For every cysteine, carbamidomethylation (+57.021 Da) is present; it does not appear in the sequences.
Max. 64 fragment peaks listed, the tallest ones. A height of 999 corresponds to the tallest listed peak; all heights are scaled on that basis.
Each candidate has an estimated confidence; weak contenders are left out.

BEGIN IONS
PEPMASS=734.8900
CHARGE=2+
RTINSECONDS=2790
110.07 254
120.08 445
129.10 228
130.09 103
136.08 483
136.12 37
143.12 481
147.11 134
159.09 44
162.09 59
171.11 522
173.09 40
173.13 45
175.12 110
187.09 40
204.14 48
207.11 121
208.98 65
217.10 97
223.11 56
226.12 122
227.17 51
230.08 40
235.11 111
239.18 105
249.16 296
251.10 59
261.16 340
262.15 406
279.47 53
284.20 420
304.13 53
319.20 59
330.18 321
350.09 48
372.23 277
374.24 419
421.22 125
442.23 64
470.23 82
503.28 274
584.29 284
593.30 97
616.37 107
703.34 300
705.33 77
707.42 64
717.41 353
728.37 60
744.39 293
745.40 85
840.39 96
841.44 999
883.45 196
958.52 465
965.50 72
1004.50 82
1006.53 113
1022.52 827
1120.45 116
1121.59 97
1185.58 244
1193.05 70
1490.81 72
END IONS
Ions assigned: 147.11 is y1 +K | 204.14 is y2 +G | 261.16 is y3 +G | 374.24 is y4 +L | 503.28 is y5 +E | 616.37 is y6 +L | 717.41 is y7 +T | 965.50 is y9 +TM[+15.9949] | 1022.52 is y10 +G | 1185.58 is y11 +Y | 593.30 is y11++ | 171.11 is b2 +GI | 284.20 is b3 +L | 129.10 is y1-H2O | 130.09 is y1-NH3 | 958.52 is y10-CH4SO | 1004.50 is y10-H2O | 584.29 is y11-H2O++ | 143.12 is a2 | 227.17 is internal IL | 136.08 is immonium Y
Candidate peptides:
- GILYGTM[+15.9949]TLELGGK, probability 0.99
PTMs: oxidation on M7
Precursor error: +0.8 ppm
Intensity explained: 49%
Protein match: Oxysterol-binding protein-related protein 5 (OSBPL5, Q9H0X9)
Protein positions: 541-554
Residues the ladder does not order: G1-I2, T6-M7

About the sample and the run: The sample was prepared from Homo sapiens. The enzyme used for digestion was trypsin. The peptide ions were fragmented by HCD.